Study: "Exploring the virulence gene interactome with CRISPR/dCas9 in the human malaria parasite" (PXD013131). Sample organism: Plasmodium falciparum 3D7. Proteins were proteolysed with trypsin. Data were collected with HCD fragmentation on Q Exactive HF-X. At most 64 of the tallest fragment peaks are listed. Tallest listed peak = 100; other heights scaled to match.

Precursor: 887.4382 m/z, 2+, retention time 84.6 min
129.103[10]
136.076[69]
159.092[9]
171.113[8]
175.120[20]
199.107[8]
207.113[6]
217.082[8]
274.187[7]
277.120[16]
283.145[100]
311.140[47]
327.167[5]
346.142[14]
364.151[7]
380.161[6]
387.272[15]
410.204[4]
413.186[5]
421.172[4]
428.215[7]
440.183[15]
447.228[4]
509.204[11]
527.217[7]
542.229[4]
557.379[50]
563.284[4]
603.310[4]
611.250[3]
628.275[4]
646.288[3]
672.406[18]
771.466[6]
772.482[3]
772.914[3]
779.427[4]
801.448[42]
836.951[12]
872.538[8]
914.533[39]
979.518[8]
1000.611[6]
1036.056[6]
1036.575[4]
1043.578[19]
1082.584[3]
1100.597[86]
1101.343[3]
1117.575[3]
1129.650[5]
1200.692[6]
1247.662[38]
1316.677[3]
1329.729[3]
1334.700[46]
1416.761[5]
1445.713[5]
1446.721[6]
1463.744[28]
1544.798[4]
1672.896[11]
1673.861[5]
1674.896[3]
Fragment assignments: 175.12 [y1 +R]; 274.19 [y2 +V]; 387.27 [y3 +I]; 557.38 [y5 +GI]; 672.41 [y6 +D]; 801.45 [y7 +E]; 914.53 [y8 +I]; 1043.58 [y9 +E]; 1100.60 [y10 +G]; 1247.66 [y11 +F]; 1334.70 [y12 +S]; 1463.74 [y13 +E]; 311.14 [b2 +YF]; 440.18 [b3 +E]; 527.22 [b4 +S]; 1082.58 [y10-H2O]; 1316.68 [y12-H2O]; 1446.72 [y13-NH3]; 509.20 [b4-H2O]; 283.15 [a2]; 171.11 [internal GI]; 217.08 [internal ES]; 277.12 [internal FE]; 346.14 [internal FES-H2O]; 364.15 [internal FES]; 421.17 [internal ESFG]; 447.23 [internal FGEI]; 136.08 [imm(Y)]
Possible sequences:
  YFESFGEIEDGIIVR - very strong
Formula: C82H120N18O26; Calculated mass: 1772.8621 Da; Precursor mass error: -0.2 ppm; Cleavages seen: 12 of 14; Source protein: RNA-binding protein musashi, putative (PF3D7_0916700, Q8I2Y5); Residues: 160-174; Measured neutral mass: 1772.862 Da; Order taken from the database: Y1-F2, G11-I12